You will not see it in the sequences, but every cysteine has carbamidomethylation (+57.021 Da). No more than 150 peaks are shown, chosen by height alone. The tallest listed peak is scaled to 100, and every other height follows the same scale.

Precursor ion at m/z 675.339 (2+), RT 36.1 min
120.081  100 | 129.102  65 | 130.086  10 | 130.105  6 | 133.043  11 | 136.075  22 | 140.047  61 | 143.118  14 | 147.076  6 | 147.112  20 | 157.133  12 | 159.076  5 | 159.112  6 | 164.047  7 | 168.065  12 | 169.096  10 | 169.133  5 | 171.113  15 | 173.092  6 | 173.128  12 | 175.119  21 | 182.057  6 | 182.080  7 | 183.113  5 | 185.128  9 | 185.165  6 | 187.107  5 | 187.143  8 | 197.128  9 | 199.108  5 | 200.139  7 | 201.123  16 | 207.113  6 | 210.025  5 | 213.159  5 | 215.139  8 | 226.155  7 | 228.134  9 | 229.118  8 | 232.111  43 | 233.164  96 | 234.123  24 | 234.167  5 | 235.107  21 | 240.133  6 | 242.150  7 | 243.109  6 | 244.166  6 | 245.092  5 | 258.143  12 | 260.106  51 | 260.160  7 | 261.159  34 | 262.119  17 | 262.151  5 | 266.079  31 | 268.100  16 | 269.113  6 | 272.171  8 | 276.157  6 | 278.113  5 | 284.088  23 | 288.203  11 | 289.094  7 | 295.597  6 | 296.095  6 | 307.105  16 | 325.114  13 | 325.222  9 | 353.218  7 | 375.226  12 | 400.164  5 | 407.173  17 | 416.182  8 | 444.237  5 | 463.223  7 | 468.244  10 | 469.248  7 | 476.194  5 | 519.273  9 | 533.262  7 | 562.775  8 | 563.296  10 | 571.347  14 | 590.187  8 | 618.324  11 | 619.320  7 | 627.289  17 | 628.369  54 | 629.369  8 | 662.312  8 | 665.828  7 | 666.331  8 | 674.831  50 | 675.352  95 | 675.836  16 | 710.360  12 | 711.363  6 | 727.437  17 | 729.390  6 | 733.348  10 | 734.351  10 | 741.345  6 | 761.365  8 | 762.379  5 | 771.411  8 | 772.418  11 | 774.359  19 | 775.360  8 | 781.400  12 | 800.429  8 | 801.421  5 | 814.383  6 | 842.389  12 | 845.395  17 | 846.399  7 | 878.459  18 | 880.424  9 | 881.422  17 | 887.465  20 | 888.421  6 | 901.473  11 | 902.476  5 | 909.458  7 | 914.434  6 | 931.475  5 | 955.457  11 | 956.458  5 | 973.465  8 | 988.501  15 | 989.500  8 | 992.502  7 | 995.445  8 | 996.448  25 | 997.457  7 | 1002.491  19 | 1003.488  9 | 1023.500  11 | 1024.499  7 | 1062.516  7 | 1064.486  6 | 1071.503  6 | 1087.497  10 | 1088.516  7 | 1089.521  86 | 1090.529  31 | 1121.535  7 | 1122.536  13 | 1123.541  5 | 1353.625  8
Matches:
- FLSDCVGPVVEK (probable)
Mods: only the fixed ones | Formula: C60H96N14O19S | Matched intensity: 32% | Cleavages seen: 9 of 11 | Measured neutral mass: 1348.663 Da
Ion assignments:
mz,ion
147.112,y1
276.157,y2
375.226,y3
571.347,y5
628.369,y6
727.437,y7
887.465,y8
444.237,y8^2+
1002.491,y9
1089.521,y10
261.159,b2
463.223,b4
129.102,y1-H2O
130.086,y1-NH3
258.143,y2-H2O
1071.503,y10-H2O
233.164,a2
666.331,precursor-H2O^2+
353.218,internal VGPV
120.081,imm F
133.043,imm C(cam)
130.105,y1-H2O isotope
234.167,a2 isotope
629.369,y6 isotope
1003.488,y9 isotope
1090.529,y10 isotope

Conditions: The proteins had been digested by trypsin. The technique used to fragment the peptides was HCD.